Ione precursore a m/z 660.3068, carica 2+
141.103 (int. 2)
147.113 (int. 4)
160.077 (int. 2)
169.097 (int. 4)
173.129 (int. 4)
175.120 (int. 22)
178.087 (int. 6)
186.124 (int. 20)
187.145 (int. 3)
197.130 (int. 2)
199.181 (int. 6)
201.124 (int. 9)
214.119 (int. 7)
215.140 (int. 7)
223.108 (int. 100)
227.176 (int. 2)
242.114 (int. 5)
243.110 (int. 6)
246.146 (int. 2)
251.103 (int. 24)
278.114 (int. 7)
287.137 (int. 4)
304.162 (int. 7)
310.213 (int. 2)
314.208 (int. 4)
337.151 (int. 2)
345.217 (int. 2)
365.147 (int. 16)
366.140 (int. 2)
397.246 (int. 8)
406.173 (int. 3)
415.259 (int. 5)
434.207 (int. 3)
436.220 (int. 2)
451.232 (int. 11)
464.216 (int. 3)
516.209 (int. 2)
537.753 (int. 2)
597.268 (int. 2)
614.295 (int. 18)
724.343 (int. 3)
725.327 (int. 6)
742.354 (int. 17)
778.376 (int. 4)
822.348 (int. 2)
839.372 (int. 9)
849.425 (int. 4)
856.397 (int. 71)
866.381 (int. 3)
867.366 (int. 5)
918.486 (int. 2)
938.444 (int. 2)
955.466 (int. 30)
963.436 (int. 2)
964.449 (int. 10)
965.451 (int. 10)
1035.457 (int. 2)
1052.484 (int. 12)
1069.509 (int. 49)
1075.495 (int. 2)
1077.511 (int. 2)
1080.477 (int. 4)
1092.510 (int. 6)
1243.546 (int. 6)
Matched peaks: 175.120: y1, 304.162: y2, 451.232: y3, 614.295: y4, 742.354: y5, 856.397: y6, 955.466: y7, 1069.509: y8, 251.103: b2, 365.147: b3, 464.216: b4, 287.137: y2-17, 434.207: y3-17, 597.268: y4-17, 724.343: y5-18, 725.327: y5-17, 839.372: y6-17, 938.444: y7-17, 1052.484: y8-17, 223.108: a2, 337.151: a3, 436.220: a4, 186.124: int NV-28, 214.119: int NV, 243.110: int NQ, 278.114: int YN, 406.173: int NQY
ID: SYNVNQYFER (very high, 99%)
Chemical formula: C59H82N16O19
Monoisotopic mass: 1318.5942 Da
Error: +3.7 ppm
Intensity explained: 75%
Bond coverage: 8 of 9
Protein: Uncharacterized protein (A0A8R2M5H8)
Location: 428-437
Protein's organism: Bombyx mori
Residues whose order the peaks leave open: S1-Y2

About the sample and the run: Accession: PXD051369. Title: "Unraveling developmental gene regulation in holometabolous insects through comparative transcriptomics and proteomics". Sample species: Bombyx mori. The sample: material: whole animal; time: pupa, day 3 post-pupation; stage: pupa. The digestion used trypsin. Instrument and fragmentation method: Orbitrap Exploris 480, HCD.